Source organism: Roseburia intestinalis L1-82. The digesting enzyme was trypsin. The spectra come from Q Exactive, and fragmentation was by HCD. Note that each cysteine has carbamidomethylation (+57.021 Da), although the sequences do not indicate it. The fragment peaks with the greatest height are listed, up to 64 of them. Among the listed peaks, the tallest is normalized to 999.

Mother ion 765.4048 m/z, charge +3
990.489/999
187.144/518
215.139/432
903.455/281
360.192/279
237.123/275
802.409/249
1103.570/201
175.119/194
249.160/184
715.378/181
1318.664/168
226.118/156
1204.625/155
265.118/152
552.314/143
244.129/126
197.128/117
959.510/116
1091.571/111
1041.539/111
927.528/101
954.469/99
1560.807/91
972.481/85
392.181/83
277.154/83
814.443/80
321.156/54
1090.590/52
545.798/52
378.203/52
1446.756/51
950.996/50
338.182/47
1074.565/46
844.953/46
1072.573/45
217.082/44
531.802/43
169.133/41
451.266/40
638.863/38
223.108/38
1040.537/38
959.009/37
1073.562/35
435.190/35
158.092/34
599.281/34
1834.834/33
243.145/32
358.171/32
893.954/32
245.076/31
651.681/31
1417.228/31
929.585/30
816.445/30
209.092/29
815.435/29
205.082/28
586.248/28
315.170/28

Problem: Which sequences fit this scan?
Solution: ITYLDKNKNTISTSYTLYR (99%)

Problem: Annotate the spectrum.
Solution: y1-NH3 (158.092), y1 (175.119), a2 (187.144), b2-H2O (197.128), b2 (215.139), internal-TY-CO (237.123), internal-KN (243.145), internal-DK (244.129), internal-YL-CO (249.160), internal-TY (265.118), internal-YL (277.154), y2-NH3 (321.156), y2 (338.182), internal-DKN (358.171), b3-H2O (360.192), b3 (378.203), internal-YLD (392.181), y3 (451.266), b9(2+) (545.798), y4 (552.314), y5 (715.378), y6 (802.409), y14(2+) (844.953), y15-NH3(2+) (893.954), y7 (903.455), y16(2+) (959.009), b8-NH3 (959.510), y8-H2O (972.481), y8 (990.489), y17(2+) (1040.537), b9-H2O (1072.573), b9-NH3 (1073.562), b9-NH3+i (1074.565), b9 (1090.590), y9 (1103.570), y10 (1204.625), y11 (1318.664), y12 (1446.756), y13 (1560.807)

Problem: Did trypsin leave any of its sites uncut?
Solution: The peptide has 2, after K6 and K8.

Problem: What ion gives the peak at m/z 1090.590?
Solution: The signal at m/z 1090.590 corresponds to b9, namely the first 9 residues (ITYLDKNKN), charge 1+.